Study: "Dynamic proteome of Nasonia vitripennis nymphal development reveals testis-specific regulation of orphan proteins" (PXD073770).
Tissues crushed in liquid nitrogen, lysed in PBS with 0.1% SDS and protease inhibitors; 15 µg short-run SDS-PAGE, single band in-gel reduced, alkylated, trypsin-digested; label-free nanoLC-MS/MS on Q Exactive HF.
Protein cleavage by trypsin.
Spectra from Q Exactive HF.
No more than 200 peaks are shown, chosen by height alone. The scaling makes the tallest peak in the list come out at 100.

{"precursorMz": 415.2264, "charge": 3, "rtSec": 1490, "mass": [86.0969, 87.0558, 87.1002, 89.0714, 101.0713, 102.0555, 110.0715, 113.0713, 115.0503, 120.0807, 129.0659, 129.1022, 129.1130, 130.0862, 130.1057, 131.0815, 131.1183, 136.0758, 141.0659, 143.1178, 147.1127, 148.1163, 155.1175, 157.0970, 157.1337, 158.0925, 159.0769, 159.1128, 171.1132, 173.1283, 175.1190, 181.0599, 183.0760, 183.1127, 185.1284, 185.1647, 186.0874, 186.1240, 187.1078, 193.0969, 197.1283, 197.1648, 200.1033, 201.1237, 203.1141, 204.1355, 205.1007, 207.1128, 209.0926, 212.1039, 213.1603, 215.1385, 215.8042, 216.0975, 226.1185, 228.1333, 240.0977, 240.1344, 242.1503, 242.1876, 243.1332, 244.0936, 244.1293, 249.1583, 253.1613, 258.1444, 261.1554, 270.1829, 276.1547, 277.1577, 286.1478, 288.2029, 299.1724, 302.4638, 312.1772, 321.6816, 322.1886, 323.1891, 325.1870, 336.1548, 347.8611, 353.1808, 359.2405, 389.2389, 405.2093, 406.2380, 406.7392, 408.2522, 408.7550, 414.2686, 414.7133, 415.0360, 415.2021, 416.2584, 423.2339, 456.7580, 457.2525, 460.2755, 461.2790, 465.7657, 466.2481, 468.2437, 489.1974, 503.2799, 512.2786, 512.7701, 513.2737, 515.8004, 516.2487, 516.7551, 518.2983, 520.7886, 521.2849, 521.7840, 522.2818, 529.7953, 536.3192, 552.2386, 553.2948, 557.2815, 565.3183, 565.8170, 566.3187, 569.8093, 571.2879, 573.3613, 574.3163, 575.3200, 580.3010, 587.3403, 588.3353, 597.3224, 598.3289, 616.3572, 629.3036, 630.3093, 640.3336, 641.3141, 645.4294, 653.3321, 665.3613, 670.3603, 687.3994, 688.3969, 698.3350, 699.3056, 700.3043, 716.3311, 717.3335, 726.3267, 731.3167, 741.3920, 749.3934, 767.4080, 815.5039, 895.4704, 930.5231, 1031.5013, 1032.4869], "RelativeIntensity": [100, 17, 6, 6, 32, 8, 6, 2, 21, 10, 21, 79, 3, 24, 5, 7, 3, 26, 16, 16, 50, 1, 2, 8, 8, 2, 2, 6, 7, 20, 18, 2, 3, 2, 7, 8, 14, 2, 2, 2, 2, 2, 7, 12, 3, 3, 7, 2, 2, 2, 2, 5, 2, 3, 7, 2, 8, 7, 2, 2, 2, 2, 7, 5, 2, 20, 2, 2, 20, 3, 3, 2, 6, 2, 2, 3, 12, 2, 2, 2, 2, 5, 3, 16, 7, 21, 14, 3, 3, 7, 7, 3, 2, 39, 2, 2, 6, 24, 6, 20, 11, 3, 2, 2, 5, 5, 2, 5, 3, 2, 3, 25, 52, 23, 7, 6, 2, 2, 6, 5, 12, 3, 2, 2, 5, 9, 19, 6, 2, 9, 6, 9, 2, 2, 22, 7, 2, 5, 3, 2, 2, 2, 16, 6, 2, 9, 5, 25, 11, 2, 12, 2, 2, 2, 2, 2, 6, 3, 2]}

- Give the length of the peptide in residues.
  The peptide has 12 residues.

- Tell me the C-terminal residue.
  K = lysine.

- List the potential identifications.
  - GGAQDKINALEK | 99%

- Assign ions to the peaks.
  147.1127 y1 +K, 276.1547 y2 +E, 389.2389 y3 +L, 460.2755 y4 +A, 574.3163 y5 +N, 687.3994 y6 +I, 815.5039 y7 +K, 408.2522 y7 2+, 930.5231 y8 +D, 465.7657 y8 2+, 529.7953 y9 2+ +Q, 565.3183 y10 2+ +A, 115.0503 b2 +GG, 186.0874 b3 +A, 129.1022 y1-H2O, 130.0862 y1-NH3, 258.1444 y2-H2O, 456.7580 y8-H2O 2+, 457.2525 y8-NH3 2+, 520.7886 y9-H2O 2+, 521.2849 y9-NH3 2+, 87.0558 a2, 158.0925 a3, 129.0659 GA internal, 157.1337 AL-CO internal, 185.1284 AL internal, 200.1033 AQ internal, 215.1385 LE-CO internal, 216.0975 QD-CO internal, 228.1333 IN internal, 242.1876 KI internal, 243.1332 LE internal, 244.0936 QD internal, 244.1293 DK internal, 299.1724 INA internal, 86.0969 imm(L/I), 101.0713 imm(Q), 102.0555 imm(E), 87.1002 imm(L/I) isotope, 130.1057 y1-H2O isotope, 148.1163 y1 isotope, 277.1577 y2 isotope, 408.7550 y7 2+ isotope, 461.2790 y4 isotope, 521.7840 y9-NH3 2+ isotope, 522.2818 y9-NH3 2+ 2nd isotope, 565.8170 y10 2+ isotope, 566.3187 y10 2+ 2nd isotope, 575.3200 y5 isotope, 688.3969 y6 isotope

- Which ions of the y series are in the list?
  y1, y2, y3, y4, y5, y6, y7, y8, y9 and y10.

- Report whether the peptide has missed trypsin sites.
  After K6; 1 in total.